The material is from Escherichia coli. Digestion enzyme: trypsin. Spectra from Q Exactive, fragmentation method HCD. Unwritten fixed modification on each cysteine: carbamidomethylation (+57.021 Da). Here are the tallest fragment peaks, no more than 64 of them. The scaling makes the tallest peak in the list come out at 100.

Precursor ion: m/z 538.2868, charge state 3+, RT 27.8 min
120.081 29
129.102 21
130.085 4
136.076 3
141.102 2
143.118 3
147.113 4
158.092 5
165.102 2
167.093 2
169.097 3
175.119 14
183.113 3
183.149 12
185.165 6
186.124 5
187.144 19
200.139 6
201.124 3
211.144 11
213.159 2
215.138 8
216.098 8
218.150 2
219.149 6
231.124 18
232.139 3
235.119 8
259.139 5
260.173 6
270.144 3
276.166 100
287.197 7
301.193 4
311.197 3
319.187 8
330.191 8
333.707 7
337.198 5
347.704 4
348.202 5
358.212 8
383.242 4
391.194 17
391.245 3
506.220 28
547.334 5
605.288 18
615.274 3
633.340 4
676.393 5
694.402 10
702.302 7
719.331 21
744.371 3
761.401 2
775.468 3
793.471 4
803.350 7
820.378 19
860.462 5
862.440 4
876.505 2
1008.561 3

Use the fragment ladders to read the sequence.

Precursor: m/z 538.2868; charge: 3+; neutral mass: 1611.839 Da.

y ladder as read from the C-terminus, with water plus a proton (19.018) as the base:
y1 175.119: +156.101 = R
y2 276.166: +101.047 = T
y3 391.194: +115.028 = D
y4 506.220: +115.026 = D
y5 605.288: +99.068 = V
y6 719.331: +114.043 = N
y7 820.378: +101.047 = T
What is left from the last y ion to MH+: 792.47 = an open gap

Start at 1.007 (a proton) and follow the b series from the N-terminus:
b2 200.139: +199.132 = possibly A + K (order not shown)
b3 337.198: +137.059 = H
b5 547.334: +210.136 = possibly L/I + P (order not shown)
b6 694.402: +147.068 = F
b7 793.471: +99.069 = V
b9 1008.561: +215.090 = possibly N + T, or Q + S (order not shown)

Together the steps give [gap 199.132]H[gap 210.136]FVTNVDDTR, with each open stretch written as its mass.

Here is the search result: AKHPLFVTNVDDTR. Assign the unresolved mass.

- AK: calculated 199.132, observed 199.132
- PL: calculated 210.137, observed 210.136
Whole peptide: calculated 1611.837 Da, measured 1611.839.

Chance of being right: 0.98
Peak assignments: 276.166 -> y(2) | 120.081 -> imm(F) | 506.220 -> y(4) | 719.331 -> y(6) | 820.378 -> y(7) | 605.288 -> y(5) | 391.194 -> y(3) | 175.119 -> y(1) | 183.149 -> int PL-CO | 211.144 -> int PL | 694.402 -> b(6) | 216.098 -> int TN | 319.187 -> b(3)-H2O | 235.119 -> int HP | 358.212 -> int PLF | 803.350 -> y(7)-NH3 | 702.302 -> y(6)-NH3 | 200.139 -> b(2) | 259.139 -> y(2)-NH3 | 547.334 -> b(5) | 337.198 -> b(3) | 348.202 -> int HPL | 158.092 -> y(1)-NH3 | 676.393 -> b(6)-H2O | 347.704 -> b(6)++ | 793.471 -> b(7) | 183.113 -> b(2)-NH3 | 1008.561 -> b(9) | 201.124 -> int VT | 876.505 -> b(8)-H2O